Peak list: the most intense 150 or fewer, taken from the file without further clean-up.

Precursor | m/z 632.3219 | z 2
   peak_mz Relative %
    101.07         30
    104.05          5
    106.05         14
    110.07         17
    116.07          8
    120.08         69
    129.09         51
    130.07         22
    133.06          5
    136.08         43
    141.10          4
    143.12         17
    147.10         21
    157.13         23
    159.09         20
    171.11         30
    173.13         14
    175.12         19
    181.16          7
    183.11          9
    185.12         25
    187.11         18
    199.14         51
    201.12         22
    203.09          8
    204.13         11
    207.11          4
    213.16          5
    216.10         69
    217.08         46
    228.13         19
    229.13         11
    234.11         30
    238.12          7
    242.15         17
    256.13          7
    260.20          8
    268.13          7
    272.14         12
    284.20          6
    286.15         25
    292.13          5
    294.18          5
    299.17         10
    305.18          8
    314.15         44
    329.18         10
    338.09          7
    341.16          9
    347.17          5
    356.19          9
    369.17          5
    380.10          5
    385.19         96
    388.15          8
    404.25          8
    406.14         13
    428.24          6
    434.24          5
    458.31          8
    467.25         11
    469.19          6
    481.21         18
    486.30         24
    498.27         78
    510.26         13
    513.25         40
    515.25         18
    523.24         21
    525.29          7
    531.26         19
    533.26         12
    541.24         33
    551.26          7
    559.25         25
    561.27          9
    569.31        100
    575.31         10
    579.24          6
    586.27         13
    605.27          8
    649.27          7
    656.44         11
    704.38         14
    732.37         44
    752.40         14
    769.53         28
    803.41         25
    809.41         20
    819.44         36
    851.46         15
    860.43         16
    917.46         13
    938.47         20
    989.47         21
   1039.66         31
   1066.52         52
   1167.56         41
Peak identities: 106.05 y1, 234.11 y2, 314.15 b2, 385.19 b3, 498.27 b4, 569.31 b5, 732.37 b6, 803.41 b7, 860.43 b8, 917.46 b9, 216.10 y2-H2O, 217.08 y2-NH3, 329.18 y3-H2O, 515.25 y6-NH3, 704.38 a6, 228.13 internal-GGL, 292.13 internal-YAG, 299.17 internal-GLQ, 356.19 internal-GGLQ, 101.07 imm Q, 136.08 imm Y
Sequences that fit:
1. [+26.0157]-TWALAYAGGLQS - 90%
Modifications: an acetaldehyde adduct on the N-terminus
Theoretical neutral mass: 1262.6295 Da
Matched intensity: 37%
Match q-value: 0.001
Order taken from the database: T1-W2

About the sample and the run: The peptides result from digestion with trypsin.